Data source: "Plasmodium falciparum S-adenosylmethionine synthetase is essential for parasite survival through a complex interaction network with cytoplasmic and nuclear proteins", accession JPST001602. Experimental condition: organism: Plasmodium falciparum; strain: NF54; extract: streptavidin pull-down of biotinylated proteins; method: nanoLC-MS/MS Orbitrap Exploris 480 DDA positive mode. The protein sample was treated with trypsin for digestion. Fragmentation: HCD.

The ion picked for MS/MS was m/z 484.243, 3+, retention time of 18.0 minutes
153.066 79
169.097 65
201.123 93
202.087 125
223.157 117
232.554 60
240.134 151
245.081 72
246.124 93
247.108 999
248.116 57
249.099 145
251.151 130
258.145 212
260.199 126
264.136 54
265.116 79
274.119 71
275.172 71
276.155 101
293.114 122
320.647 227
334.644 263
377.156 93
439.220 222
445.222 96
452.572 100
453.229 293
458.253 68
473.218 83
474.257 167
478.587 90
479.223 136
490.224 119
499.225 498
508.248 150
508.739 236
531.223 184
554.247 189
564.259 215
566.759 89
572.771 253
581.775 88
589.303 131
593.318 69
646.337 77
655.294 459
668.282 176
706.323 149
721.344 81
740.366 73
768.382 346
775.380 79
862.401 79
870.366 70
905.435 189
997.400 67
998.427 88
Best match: KIESMSEEEIQK
Probability: 90%
PTMs: none | Monoisotopic mass: 1449.7021 Da | Matched intensity: 8% | Bond coverage: 5 of 11 | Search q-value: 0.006 | Observed mass: 1449.707 Da | Residues whose order the peaks leave open: K1-S4, E8-I10, Q11-K12
Identified fragments:
y_2-NH3 258.145
b_5 589.303
y_6 775.380
y_7 862.401
y_5 646.337
y_2 275.172
b_4 458.253